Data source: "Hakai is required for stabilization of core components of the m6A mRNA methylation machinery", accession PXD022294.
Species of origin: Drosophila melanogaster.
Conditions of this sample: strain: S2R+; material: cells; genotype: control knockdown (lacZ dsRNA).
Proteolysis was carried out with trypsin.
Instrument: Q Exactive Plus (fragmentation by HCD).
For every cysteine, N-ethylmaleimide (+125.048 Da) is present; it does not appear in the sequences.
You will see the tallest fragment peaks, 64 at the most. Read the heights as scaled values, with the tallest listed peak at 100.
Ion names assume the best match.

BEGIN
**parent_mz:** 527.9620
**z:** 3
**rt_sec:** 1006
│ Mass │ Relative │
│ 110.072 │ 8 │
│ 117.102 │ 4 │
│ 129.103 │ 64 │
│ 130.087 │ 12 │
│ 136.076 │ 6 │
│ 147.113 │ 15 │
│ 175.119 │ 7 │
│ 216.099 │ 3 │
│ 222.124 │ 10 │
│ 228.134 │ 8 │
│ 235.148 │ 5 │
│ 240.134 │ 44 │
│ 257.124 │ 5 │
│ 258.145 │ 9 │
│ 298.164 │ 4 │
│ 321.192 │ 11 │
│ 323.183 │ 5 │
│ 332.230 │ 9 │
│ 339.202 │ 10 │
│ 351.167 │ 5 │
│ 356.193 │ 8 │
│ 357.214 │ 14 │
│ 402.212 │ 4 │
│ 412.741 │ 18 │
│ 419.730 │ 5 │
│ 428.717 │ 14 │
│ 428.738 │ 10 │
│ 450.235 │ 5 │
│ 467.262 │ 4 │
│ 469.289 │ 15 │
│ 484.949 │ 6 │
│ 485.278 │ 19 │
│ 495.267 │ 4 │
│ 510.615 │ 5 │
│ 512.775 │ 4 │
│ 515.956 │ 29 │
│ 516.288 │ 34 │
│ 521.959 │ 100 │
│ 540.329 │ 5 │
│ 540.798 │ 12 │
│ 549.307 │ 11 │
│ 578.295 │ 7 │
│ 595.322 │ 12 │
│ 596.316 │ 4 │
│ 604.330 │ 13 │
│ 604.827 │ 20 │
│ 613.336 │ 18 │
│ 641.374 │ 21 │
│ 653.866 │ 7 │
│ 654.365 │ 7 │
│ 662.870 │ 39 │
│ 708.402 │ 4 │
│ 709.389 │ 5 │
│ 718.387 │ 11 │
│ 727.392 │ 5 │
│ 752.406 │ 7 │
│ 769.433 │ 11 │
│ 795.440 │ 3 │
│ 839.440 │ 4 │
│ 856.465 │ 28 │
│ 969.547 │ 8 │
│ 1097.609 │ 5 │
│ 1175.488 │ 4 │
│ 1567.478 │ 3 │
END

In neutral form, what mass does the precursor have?
1580.864 Da = 3 × (m/z − 1.00728).

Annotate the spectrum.
110.072 is immonium H | 129.103 is y1-H2O | 130.087 is y1-NH3 | 147.113 is y1 | 216.099 is internal-SQ | 228.134 is internal-VQ | 235.148 is y4^2 | 240.134 is b2-H2O | 257.124 is internal-QQ | 258.145 is b2 | 298.164 is b5-H2O^2 | 321.192 is y6^2 | 323.183 is internal-HGK | 332.230 is y3 | 339.202 is b3-H2O | 356.193 is internal-VQQ | 357.214 is b3 | 419.730 is y8-H2O^2 | 428.738 is y8^2 | 467.262 is b4-H2O | 469.289 is y4 | 484.949 is y13^3 | 485.278 is b4 | 512.775 is b9-H2O^2 | 521.959 is precursor-H2O^3 | 540.329 is y5 | 540.798 is y10-NH3^2 | 549.307 is y10^2 | 595.322 is b5-H2O | 604.330 is y11-H2O^2 | 604.827 is y11-NH3^2 | 613.336 is b5 | 641.374 is y6 | 653.866 is y12-H2O^2 | 654.365 is y12-H2O^2 isotope | 662.870 is y12^2 | 708.402 is b6-H2O | 709.389 is b6-NH3 | 718.387 is b13^2 | 752.406 is y7-NH3 | 769.433 is y7 | 795.440 is b7-H2O | 839.440 is y8-NH3 | 856.465 is y8 | 969.547 is y9 | 1097.609 is y10

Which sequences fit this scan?
#1 EKVQQISQTAHGKK [99%]